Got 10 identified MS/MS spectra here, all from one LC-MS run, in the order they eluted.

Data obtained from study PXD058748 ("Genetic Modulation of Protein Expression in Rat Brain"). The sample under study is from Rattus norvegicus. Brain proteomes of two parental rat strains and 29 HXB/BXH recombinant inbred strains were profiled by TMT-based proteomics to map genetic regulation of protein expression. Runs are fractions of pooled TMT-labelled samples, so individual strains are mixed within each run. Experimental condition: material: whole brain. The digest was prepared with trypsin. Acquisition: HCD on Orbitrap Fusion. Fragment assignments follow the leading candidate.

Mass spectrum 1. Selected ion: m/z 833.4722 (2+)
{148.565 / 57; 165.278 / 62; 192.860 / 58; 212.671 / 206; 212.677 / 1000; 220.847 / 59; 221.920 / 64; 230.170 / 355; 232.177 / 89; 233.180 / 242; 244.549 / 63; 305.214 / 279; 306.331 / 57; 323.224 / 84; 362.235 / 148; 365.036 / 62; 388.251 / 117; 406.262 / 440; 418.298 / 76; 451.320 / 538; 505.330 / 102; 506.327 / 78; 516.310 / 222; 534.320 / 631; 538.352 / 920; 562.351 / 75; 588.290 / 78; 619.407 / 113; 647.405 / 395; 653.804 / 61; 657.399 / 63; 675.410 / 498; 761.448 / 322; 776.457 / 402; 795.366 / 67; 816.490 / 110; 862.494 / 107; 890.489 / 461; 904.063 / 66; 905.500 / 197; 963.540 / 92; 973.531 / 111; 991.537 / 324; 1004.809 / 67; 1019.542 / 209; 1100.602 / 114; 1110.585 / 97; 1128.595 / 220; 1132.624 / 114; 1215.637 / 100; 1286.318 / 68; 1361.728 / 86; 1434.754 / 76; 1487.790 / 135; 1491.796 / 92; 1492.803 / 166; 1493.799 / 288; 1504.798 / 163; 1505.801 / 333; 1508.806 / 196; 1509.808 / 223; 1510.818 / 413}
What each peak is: 305.214 cleaved tag; 406.262 b1; 451.320 y1; 506.327 a2; 516.310 b2-H2O; 534.320 b2; 538.352 y2; 619.407 a3; 647.405 b3; 657.399 y3-H2O; 675.410 y3; 761.448 b4; 776.457 y4; 862.494 a5; 890.489 b5; 905.500 y5; 963.540 a6; 973.531 b6-H2O; 991.537 b6; 1019.542 y6; 1100.602 a7; 1110.585 b7-H2O; 1128.595 b7; 1132.624 y7; 1215.637 b8
Ranking:
1) [TMTpro]-TQLNETHSK[TMTpro]	99%
Calculated mass: 1664.9343 Da
Error: -2.7 ppm

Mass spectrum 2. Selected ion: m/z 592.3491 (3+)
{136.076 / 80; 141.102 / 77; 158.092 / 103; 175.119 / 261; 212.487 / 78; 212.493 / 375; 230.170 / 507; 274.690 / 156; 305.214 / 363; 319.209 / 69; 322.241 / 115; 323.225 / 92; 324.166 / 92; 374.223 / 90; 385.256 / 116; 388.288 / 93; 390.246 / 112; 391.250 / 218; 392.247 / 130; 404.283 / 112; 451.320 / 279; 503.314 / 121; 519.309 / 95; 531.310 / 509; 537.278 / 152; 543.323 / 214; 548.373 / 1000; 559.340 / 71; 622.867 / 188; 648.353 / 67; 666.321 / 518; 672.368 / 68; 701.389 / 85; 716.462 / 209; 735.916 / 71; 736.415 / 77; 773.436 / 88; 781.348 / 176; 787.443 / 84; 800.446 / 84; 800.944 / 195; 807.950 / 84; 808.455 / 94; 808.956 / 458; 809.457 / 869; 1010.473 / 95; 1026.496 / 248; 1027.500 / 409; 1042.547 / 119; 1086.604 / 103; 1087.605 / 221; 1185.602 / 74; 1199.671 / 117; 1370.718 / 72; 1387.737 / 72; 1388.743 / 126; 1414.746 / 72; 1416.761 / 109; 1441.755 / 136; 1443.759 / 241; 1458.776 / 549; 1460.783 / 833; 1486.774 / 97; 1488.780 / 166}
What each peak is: 274.690 y2++; 305.214 cleaved tag; 451.320 y1; 503.314 a2; 531.310 b2; 548.373 y2; 622.867 y9++; 716.462 y4; 1042.547 b7-NH3
Ranking:
1) [TMTpro]-PEPSRSTPAPK[TMTpro]	90%
Calculated mass: 1774.0234 Da
Error: +1.1 ppm

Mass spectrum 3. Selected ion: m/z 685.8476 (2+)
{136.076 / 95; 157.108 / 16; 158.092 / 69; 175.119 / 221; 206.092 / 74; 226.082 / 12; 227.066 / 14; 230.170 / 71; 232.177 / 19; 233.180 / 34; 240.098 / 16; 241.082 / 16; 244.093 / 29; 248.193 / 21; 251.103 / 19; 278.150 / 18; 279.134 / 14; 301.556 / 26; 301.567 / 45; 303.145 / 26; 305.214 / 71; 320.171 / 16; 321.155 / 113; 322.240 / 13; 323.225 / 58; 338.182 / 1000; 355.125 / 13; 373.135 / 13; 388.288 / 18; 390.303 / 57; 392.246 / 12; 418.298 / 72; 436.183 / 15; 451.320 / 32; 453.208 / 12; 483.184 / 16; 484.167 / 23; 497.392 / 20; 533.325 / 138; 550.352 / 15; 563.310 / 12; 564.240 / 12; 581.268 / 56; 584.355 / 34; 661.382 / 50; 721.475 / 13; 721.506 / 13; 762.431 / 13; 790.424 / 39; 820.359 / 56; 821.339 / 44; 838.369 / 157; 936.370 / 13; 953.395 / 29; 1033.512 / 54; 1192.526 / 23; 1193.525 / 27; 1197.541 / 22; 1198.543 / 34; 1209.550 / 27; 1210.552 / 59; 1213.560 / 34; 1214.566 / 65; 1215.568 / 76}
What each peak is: 136.076 immonium Y; 157.108 y1-H2O; 158.092 y1-NH3; 175.119 y1; 244.093 int DQ; 305.214 cleaved tag; 320.171 y2-H2O; 321.155 y2-NH3; 338.182 y2; 355.125 int DQE-H2O; 373.135 int DQE; 390.303 a1; 418.298 b1; 436.183 y3-NH3; 453.208 y3; 533.325 b2; 564.240 y4-NH3; 581.268 y4; 661.382 b3; 762.431 a4; 790.424 b4; 820.359 y6-H2O; 821.339 y6-NH3; 838.369 y6; 936.370 y7-NH3; 953.395 y7; 1033.512 b6
Ranking:
1) [TMTpro]-LDQEQDYR	99%
Calculated mass: 1369.6798 Da
Error: +0.6 ppm

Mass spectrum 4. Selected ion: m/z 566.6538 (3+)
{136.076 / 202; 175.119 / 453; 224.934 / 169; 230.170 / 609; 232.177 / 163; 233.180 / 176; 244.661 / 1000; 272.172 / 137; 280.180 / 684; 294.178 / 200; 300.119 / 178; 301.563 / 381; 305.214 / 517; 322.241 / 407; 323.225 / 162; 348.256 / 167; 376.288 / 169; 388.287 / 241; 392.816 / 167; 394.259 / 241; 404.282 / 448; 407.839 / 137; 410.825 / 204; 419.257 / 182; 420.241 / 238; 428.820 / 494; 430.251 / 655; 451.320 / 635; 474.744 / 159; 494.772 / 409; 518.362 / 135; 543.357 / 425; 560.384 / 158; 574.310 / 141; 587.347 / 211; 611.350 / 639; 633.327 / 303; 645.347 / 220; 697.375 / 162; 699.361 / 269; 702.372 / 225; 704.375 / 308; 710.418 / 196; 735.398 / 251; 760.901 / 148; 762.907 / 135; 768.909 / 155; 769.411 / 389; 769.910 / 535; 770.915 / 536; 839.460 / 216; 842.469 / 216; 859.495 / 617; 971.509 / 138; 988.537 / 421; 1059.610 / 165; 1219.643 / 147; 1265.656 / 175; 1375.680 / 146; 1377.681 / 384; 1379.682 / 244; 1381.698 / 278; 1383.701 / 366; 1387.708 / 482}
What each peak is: 300.119 int PSD; 305.214 cleaved tag; 376.288 a1; 404.282 b1; 430.251 b5++; 451.320 y1; 494.772 b6++; 543.357 b2-NH3; 560.384 b2; 611.350 y2; 710.418 y3; 839.460 y4; 842.469 b5-NH3; 859.495 b5; 971.509 b6-NH3; 988.537 b6
Ranking:
1) [TMTpro]-VRPSDEVC[Carbamidomethyl]K[TMTpro]	99%
Calculated mass: 1696.9427 Da
Error: -1.9 ppm

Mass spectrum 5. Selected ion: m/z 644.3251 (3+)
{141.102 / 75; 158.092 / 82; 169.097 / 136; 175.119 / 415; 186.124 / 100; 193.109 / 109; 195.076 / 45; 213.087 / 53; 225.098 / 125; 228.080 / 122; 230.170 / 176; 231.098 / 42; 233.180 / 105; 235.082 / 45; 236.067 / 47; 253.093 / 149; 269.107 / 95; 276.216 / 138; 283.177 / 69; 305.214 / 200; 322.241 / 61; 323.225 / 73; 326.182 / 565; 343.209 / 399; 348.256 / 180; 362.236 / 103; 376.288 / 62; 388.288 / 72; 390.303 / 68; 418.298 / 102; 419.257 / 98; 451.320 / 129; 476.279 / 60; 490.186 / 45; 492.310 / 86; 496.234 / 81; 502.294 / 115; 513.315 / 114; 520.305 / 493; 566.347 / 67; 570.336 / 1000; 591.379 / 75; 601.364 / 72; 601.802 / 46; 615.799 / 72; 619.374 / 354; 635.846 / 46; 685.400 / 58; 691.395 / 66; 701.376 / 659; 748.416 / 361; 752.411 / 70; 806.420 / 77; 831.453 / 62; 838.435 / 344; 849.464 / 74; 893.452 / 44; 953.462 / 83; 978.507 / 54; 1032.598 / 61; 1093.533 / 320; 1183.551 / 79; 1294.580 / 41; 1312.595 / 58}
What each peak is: 141.102 int PA-CO; 158.092 y1-NH3; 169.097 int PA; 175.119 y1; 213.087 int ET-H2O; 225.098 int DH-CO; 231.098 int ET; 253.093 int DH; 269.107 int HM; 305.214 cleaved tag; 326.182 y3-NH3; 343.209 y3; 362.236 b1; 419.257 b2; 492.310 a3; 502.294 b3-H2O; 513.315 y5; 520.305 b3; 570.336 y6; 591.379 a4; 601.364 b4-H2O; 615.799 b9++; 619.374 b4; 701.376 y7; 748.416 b5; 831.453 b6-H2O; 838.435 y8; 849.464 b6; 953.462 y9; 978.507 b7; 1093.533 b8; 1183.551 y11; 1294.580 y12-H2O; 1312.595 y12
Ranking:
1) [TMTpro]-GGTVETEDHMGGIPAR	99%
Calculated mass: 1929.9539 Da
Error: -0.2 ppm

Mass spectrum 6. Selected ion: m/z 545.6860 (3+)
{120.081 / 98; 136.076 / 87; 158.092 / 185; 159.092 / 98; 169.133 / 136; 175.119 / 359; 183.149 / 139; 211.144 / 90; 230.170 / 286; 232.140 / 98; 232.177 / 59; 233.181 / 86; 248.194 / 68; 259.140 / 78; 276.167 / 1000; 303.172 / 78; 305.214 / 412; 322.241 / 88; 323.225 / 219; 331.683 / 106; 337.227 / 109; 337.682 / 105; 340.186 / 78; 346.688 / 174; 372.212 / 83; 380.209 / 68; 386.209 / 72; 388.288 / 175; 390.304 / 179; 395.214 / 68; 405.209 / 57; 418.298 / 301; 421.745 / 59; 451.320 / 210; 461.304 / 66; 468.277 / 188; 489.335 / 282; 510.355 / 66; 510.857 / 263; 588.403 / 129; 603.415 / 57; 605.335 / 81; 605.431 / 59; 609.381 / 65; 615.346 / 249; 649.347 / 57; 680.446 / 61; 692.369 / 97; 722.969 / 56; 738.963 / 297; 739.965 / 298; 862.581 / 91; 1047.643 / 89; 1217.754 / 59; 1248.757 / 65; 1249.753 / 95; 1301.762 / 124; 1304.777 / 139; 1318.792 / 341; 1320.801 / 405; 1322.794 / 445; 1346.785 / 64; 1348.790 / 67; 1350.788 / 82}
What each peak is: 158.092 y1-NH3; 175.119 y1; 259.140 y2-NH3; 276.167 y2; 305.214 cleaved tag; 340.186 int PIE; 390.304 a1; 405.209 y3; 418.298 b1; 489.335 b2; 510.857 b4++; 588.403 b3; 603.415 int AVK[TMTpro]; 609.381 y8++; 615.346 y5; 680.446 b7++; 1047.643 y6; 1217.754 y8
Ranking:
1) [TMTpro]-LAVK[TMTpro]PIETR	99%
Calculated mass: 1634.0376 Da
Error: -0.9 ppm

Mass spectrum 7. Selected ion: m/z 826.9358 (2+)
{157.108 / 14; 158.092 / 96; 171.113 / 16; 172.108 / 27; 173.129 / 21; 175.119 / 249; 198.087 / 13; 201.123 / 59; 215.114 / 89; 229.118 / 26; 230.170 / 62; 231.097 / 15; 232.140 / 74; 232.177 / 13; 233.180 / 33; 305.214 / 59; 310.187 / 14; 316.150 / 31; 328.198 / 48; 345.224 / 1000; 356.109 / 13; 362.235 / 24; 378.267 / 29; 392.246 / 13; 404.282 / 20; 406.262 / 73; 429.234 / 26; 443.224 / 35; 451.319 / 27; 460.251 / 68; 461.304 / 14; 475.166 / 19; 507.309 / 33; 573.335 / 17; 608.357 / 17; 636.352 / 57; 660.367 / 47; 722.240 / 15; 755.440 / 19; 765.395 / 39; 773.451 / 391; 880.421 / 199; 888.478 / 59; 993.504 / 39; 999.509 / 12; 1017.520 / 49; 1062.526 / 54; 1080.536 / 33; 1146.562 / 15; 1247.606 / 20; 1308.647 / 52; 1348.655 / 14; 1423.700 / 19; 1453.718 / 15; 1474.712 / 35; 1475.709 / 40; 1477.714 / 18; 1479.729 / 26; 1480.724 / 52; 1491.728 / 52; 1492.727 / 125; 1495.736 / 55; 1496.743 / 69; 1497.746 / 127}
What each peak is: 157.108 y1-H2O; 158.092 y1-NH3; 171.113 int IG; 173.129 int LS-CO; 175.119 y1; 201.123 int LS; 215.114 y2-NH3; 229.118 int DL; 231.097 int TE; 232.140 y2; 305.214 cleaved tag; 316.150 int DLS; 328.198 y3-NH3; 345.224 y3; 378.267 a1; 406.262 b1; 429.234 int DLSI; 443.224 y4-NH3; 460.251 y4; 475.166 int TEED; 507.309 b2; 573.335 y5; 608.357 a3; 636.352 b3; 660.367 y6; 755.440 y7-H2O; 765.395 b4; 773.451 y7; 880.421 b5; 888.478 y8; 993.504 b6; 999.509 y9-H2O; 1017.520 y9; 1062.526 b7-H2O; 1080.536 b7; 1146.562 y10; 1247.606 y11; 1308.647 b9
Ranking:
1) [TMTpro]-TTEEDLSIDIGR	99%
Calculated mass: 1651.8589 Da
Error: -1.1 ppm

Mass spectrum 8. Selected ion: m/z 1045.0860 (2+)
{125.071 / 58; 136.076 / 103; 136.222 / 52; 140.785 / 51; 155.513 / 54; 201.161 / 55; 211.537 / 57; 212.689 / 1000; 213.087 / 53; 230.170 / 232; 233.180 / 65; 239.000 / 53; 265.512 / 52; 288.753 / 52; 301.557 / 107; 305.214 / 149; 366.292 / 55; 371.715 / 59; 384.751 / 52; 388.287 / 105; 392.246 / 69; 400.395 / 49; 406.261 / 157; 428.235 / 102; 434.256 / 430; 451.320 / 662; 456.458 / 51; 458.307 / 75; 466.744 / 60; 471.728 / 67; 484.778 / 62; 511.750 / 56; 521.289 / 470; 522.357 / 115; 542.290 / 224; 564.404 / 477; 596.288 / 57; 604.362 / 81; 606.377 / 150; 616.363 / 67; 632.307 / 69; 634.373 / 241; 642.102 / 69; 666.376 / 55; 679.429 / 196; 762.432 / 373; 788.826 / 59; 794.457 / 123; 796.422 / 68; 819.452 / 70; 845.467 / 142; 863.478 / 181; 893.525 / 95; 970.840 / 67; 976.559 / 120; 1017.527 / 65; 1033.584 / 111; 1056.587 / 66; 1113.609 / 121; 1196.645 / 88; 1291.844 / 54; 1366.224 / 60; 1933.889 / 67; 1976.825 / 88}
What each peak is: 136.076 immonium Y; 305.214 cleaved tag; 406.261 a1; 434.256 b1; 451.320 y1; 521.289 b2; 564.404 y2; 606.377 a3; 616.363 b3-H2O; 634.373 b3; 679.429 y3; 762.432 b4; 794.457 y4; 819.452 y12-H2O++; 845.467 b5-H2O; 863.478 b5; 893.525 y5; 976.559 b6; 1033.584 b7; 1056.587 y6; 1113.609 y7; 1196.645 b8
Ranking:
1) [TMTpro]-ESIQTLGYVDDLK[TMTpro]	99%
Calculated mass: 2088.1600 Da
Error: -1.2 ppm

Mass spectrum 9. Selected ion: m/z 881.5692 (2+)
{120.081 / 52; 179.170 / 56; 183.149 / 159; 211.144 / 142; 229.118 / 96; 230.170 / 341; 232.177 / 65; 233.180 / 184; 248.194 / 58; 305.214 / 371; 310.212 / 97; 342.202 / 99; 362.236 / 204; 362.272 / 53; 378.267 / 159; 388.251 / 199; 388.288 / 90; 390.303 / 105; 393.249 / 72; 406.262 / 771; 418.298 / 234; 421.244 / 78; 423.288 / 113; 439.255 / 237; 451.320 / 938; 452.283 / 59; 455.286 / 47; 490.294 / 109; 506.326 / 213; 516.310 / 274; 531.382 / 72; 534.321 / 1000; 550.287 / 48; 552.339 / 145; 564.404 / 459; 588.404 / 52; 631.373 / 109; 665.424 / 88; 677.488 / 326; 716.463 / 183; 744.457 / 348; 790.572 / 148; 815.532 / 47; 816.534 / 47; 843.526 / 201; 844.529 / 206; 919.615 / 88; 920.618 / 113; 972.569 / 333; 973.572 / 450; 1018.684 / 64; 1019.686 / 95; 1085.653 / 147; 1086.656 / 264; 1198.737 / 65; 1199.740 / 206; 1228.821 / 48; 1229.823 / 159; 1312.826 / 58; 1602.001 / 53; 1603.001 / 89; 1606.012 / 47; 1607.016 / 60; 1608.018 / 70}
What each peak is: 183.149 int PI-CO; 211.144 int PI; 229.118 int VE; 305.214 cleaved tag; 310.212 int PIV; 342.202 int IVE; 378.267 a1; 406.262 b1; 439.255 int PIVE; 451.320 y1; 455.286 int IVEI; 506.326 a2; 516.310 b2-H2O; 534.321 b2; 552.339 int PIVEI; 564.404 y2; 631.373 b3; 665.424 int PIVEIL; 677.488 y3; 716.463 a4; 744.457 b4; 790.572 y4; 815.532 a5; 816.534 a5 13C; 843.526 b5; 844.529 b5 13C; 919.615 y5; 972.569 b6; 1018.684 y6; 1085.653 b7; 1198.737 b8; 1228.821 y8
Ranking:
1) [TMTpro]-TQPIVEILLK[TMTpro]	99%
Calculated mass: 1761.1261 Da
Error: -1.3 ppm

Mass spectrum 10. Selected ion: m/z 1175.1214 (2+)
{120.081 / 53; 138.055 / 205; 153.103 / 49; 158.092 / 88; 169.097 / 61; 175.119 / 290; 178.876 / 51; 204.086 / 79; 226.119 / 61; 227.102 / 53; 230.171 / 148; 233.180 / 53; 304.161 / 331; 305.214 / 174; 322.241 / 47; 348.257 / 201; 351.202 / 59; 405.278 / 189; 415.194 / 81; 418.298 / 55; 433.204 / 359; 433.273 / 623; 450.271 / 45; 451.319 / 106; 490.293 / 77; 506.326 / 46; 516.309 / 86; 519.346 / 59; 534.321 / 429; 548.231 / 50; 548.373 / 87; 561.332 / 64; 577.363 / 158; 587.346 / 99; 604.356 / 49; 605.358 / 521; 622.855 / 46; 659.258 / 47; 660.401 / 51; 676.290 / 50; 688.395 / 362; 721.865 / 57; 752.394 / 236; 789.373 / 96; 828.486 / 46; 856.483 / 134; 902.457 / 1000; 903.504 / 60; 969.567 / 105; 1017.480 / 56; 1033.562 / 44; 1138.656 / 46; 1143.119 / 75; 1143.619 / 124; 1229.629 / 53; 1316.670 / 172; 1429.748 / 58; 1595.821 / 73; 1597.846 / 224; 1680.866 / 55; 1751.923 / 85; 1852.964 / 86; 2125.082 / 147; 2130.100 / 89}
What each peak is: 158.092 y1-NH3; 169.097 int PA; 175.119 y1; 304.161 y2; 305.214 cleaved tag; 405.278 a1; 415.194 y3-H2O; 433.204 y3; 433.273 b1; 506.326 a2; 516.309 b2-H2O; 534.321 b2; 548.231 y4; 577.363 a3; 587.346 b3-H2O; 605.358 b3; 659.258 y5-NH3; 676.290 y5; 688.395 b4-CH4SO; 752.394 b4; 789.373 y6; 856.483 b6-CH4SO; 902.457 y7; 969.567 b7-CH4SO; 1017.480 y8; 1033.562 b7; 1143.119 precursor-CH4SO++; 1143.619 precursor-CH4SO++ 13C; 1229.629 y10; 1316.670 y11; 1429.748 y12; 1597.846 y14; 1751.923 y16-CH4SO; 1852.964 y17-CH4SO
Ranking:
1) [TMTpro]-QTAM[Oxidation]PAISVLDLLQDEER	99%
Calculated mass: 2348.2218 Da
Error: +2.7 ppm